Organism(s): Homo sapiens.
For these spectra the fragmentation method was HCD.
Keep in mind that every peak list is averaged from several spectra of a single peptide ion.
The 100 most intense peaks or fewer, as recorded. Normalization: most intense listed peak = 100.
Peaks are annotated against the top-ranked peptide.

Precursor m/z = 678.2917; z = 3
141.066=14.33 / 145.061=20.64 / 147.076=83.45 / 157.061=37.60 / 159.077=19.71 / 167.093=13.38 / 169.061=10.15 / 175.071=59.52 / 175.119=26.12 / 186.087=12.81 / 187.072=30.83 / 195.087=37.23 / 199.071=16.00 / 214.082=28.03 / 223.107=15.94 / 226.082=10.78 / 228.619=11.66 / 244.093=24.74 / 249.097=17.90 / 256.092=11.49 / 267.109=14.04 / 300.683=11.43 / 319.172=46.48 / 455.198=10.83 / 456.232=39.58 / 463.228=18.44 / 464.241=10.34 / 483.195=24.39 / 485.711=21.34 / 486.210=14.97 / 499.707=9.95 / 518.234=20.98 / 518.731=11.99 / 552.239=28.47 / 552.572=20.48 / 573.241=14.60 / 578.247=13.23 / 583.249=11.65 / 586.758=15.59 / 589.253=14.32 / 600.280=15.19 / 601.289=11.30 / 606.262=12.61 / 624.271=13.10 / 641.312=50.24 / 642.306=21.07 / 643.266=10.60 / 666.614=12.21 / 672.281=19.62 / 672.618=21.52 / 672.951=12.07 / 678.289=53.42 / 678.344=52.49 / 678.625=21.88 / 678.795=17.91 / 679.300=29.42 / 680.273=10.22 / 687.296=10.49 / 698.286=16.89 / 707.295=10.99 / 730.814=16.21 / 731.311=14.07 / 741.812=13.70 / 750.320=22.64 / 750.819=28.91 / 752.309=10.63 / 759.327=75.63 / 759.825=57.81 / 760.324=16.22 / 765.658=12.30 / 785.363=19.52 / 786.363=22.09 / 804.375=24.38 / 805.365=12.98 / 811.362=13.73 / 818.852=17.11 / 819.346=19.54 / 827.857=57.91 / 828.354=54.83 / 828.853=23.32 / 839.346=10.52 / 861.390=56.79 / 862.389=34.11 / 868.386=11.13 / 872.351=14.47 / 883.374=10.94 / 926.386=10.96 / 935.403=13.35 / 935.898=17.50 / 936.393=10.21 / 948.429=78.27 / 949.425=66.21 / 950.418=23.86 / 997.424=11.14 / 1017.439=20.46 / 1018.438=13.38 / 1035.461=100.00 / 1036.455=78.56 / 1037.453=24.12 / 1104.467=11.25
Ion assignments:
- 145.061: int GS
- 147.076: int SS-CO
- 157.061: int SS-H2O
- 167.093: int HG-CO
- 175.071: int SS
- 175.119: y1+
- 186.087: int GQ
- 195.087: int HG
- 223.107: a2+
- 228.619: y4++
- 319.172: y3+
- 456.232: y4+
- 486.210: int YGQH
- 499.707: b10++
- 518.234: y10++
- 518.731: y10++ isotope
- 552.239: y17+++
- 552.572: y17+++ isotope
- 573.241: b5+
- 641.312: y6+
- 642.306: y6+ isotope
- 678.289: p+++
- 678.625: p+++ isotope
- 687.296: y14++
- 730.814: y15++
- 731.311: y15++ isotope
- 750.320: y16-H2O++
- 750.819: y16-NH3++
- 759.327: y16++
- 759.825: y16++ isotope
- 760.324: y16++ 2nd isotope
- 786.363: y7-H2O+
- 804.375: y7+
- 805.365: y7+ isotope
- 818.852: y17-H2O++
- 819.346: y17-NH3++
- 827.857: y17++
- 828.354: y17++ isotope
- 828.853: y17++ 2nd isotope
- 861.390: y8+
- 862.389: y8+ isotope
- 883.374: y18-NH3++
- 935.403: y19++
- 935.898: y19++ isotope
- 936.393: y19++ 2nd isotope
- 948.429: y9+
- 949.425: y9+ isotope
- 950.418: y9+ 2nd isotope
- 1035.461: y10+
- 1036.455: y10+ isotope
- 1037.453: y10+ 2nd isotope
Best match: YSQHGSGSGHSSGYGQHGSR
ID confidence: firm, 99%
Modified residues: none
Molecular formula: C82H117N31O31
Theoretical neutral mass: 2031.8532 Da
Intensity explained: 68%
Protein match: Hornerin (HRNR, Q86YZ3)
Protein's organism: Homo sapiens
Order not shown by the fragments: S2-Q3, G7-H10, G15-Q16, G18-S19